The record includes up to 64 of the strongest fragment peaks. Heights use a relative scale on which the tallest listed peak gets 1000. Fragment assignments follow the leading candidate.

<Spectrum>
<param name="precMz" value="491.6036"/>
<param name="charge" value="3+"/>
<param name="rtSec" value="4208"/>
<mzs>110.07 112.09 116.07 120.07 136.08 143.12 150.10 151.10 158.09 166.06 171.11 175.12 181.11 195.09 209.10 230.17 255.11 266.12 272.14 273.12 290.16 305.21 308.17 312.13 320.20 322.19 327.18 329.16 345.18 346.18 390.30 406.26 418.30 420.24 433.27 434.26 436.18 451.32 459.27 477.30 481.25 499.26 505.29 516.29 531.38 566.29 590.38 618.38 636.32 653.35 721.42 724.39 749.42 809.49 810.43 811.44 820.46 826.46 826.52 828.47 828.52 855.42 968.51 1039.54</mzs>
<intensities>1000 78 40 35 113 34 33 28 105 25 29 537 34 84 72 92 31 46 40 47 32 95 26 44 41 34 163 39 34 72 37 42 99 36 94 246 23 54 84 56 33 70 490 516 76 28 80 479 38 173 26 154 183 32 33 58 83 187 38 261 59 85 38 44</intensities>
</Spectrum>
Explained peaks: 175.12 is y1 +R; 346.18 is y3 +GN; 459.27 is y4 +L; 516.29 is y5 +G; 653.35 is y6 +H; 327.18 is y6^2; 724.39 is y7 +A; 855.42 is y8 +M; 968.51 is y9 +L; 1039.54 is y10 +A; 434.26 is b1 +[TMTpro]-E; 505.29 is b2 +A; 618.38 is b3 +L; 749.42 is b4 +M; 820.46 is b5 +A; 158.09 is y1-NH3; 272.14 is y2-NH3; 329.16 is y3-NH3; 499.26 is y5-NH3; 636.32 is y6-NH3; 406.26 is a1; 477.30 is a2; 590.38 is a3; 721.42 is a4; 143.12 is int(GL-CO); 171.11 is int(GL); 181.11 is int(AH-CO); 195.09 is int(HG); 209.10 is int(AH); 266.12 is int(AHG); 308.17 is int(HGL); 110.07 is imm H; 112.09 is imm R-NH3; 305.21 is whole tag
Peptide call: [TMTpro]-EALMAHGLGNR
Assignment confidence: 99%
Modified residues: a TMTpro tag on the N-terminus
Molecular formula: C56[13C]7H106N18[15N]2O18S
Intensity explained: 75%
Cleavages seen: 9 of 10
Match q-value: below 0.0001
From protein: Delta-aminolevulinic acid dehydratase (ALAD, P13716)

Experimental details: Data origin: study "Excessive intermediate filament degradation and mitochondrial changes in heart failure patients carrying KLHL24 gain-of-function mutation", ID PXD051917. Species: Homo sapiens. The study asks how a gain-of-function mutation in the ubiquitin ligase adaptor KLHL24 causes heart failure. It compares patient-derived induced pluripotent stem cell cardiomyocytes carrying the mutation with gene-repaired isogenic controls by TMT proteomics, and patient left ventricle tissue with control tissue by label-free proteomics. Digestion: trypsin. These are HCD spectra acquired on Orbitrap Exploris 480.